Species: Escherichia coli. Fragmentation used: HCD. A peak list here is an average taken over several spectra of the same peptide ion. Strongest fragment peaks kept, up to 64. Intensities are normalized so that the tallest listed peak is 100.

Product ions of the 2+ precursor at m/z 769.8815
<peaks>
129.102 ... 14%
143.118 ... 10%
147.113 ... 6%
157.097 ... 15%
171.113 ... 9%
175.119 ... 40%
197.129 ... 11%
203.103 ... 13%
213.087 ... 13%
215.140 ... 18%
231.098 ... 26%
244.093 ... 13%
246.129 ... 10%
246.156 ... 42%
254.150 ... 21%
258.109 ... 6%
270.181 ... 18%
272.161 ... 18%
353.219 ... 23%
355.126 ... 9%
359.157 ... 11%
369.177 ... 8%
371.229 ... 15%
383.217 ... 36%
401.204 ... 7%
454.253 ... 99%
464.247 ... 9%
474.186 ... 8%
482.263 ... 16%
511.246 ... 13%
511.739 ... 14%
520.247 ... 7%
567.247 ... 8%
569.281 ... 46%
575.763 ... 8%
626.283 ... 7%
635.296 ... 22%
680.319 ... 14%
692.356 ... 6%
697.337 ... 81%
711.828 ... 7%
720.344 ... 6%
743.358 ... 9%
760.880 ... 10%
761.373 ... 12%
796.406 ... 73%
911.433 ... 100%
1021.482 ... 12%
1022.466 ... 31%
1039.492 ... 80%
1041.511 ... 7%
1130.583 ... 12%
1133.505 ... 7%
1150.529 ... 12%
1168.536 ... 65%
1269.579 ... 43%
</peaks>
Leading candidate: VGLTEQDVQDAHAR 99%
PTMs: none
Elemental formula: C63H103N21O24
Share of listed intensity explained: 92%
Backbone bonds with an ion: 13 of 13
Species: Escherichia coli
Stretches of unproven order: none
Annotation: [(129.102, "a2+"), (143.118, "int(GL-CO)"), (157.097, "b2+"), (171.113, "int(GL)"), (175.119, "y1+"), (197.129, "int(LT-H2O)"), (203.103, "int(TE-CO)"), (213.087, "int(TE-H2O)"), (215.140, "int(LT)"), (231.098, "int(TE)"), (244.093, "int(QD)"), (246.156, "y2+"), (254.150, "int(GLT-H2O)"), (258.109, "int(EQ)"), (270.181, "b3+"), (272.161, "int(GLT)"), (353.219, "b4-H2O+"), (359.157, "int(TEQ)"), (371.229, "b4+"), (383.217, "y3+"), (401.204, "int(GLTE)"), (454.253, "y4+"), (474.186, "int(TEQD)"), (482.263, "b5-H2O+"), (511.246, "y9-H2O++"), (511.739, "y9-NH3++"), (520.247, "y9++"), (569.281, "y5+"), (575.763, "y10-H2O++"), (635.296, "y11++"), (697.337, "y6+"), (711.828, "y13-NH3++"), (720.344, "y13++"), (743.358, "b7+"), (760.880, "precursor-H2O++"), (761.373, "precursor-NH3++"), (796.406, "y7+"), (911.433, "y8+"), (1021.482, "y9-H2O+"), (1022.466, "y9-NH3+"), (1039.492, "y9+"), (1150.529, "y10-H2O+"), (1168.536, "y10+"), (1269.579, "y11+")]